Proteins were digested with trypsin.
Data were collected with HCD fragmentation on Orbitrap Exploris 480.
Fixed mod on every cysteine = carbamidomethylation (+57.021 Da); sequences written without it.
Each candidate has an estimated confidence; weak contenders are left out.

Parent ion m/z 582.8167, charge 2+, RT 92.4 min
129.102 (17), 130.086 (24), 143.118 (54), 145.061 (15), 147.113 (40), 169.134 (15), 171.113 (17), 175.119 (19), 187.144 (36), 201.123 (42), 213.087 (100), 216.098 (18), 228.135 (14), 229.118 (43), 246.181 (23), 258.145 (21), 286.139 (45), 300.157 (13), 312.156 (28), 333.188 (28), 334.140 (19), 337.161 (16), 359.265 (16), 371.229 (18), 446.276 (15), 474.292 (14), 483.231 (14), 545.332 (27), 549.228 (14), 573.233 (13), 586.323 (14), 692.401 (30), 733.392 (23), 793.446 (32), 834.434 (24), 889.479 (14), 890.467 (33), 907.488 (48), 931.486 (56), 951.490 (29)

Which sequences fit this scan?
SGINTFADLVK 99%

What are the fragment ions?
147.113 y1, 246.181 y2, 359.265 y3, 474.292 y4, 545.332 y5, 692.401 y6, 793.446 y7, 907.488 y8, 145.061 b2, 258.145 b3, 129.102 y1-H2O, 130.086 y1-NH3, 889.479 y8-H2O, 890.467 y8-NH3, 300.157 internal ADL, 334.140 internal FAD

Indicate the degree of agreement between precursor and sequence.
The error is +0.2 ppm relative to the theoretical m/z of 582.8166.

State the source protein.
Extra-cytoplasmic solute receptor protein (bug, Q1LBZ3), residues 137 to 147.

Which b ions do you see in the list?
b2 and b3.

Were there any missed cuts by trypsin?
No missed sites.